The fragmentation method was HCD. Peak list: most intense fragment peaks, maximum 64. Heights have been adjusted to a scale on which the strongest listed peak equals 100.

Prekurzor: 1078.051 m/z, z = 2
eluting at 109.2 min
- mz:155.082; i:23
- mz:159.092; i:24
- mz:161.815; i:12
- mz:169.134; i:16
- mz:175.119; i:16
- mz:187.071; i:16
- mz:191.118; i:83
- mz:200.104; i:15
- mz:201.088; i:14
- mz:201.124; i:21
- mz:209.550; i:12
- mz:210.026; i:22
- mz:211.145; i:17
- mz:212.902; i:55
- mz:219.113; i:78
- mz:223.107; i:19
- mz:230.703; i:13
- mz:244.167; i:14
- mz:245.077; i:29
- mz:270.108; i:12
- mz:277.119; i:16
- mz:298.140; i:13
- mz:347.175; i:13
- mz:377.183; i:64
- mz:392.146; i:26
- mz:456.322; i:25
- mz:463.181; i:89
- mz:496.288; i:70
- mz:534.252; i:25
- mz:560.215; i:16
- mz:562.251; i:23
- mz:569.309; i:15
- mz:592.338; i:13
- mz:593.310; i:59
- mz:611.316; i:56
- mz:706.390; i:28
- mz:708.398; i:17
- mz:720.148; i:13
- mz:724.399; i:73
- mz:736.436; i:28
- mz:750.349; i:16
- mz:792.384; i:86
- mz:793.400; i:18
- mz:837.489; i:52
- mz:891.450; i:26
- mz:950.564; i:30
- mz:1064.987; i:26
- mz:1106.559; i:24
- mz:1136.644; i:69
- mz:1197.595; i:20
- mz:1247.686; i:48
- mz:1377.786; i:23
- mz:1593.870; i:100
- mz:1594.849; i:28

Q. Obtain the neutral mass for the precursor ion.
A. Evaluating 2 × (m/z − 1.00728) gives 2154.087 Da.

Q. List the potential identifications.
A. AFEN[+0.9840]VTDLQWLILDHNLL
Match confidence: 99%

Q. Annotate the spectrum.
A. W immonium 159.09, a2 191.12, int. VT 201.12, b2 219.11, int. EN[+0.9840] 245.08, int. FE 277.12, int. FEN[+0.9840] 392.15, b4 463.18, y4 496.29, b5 562.25, y5-H2O 593.31, y5 611.32, y6-H2O 706.39, y6 724.40, y7 837.49, y8 950.56, y9 1136.64, y10-NH3 1247.69, y11 1377.79, y13 1593.87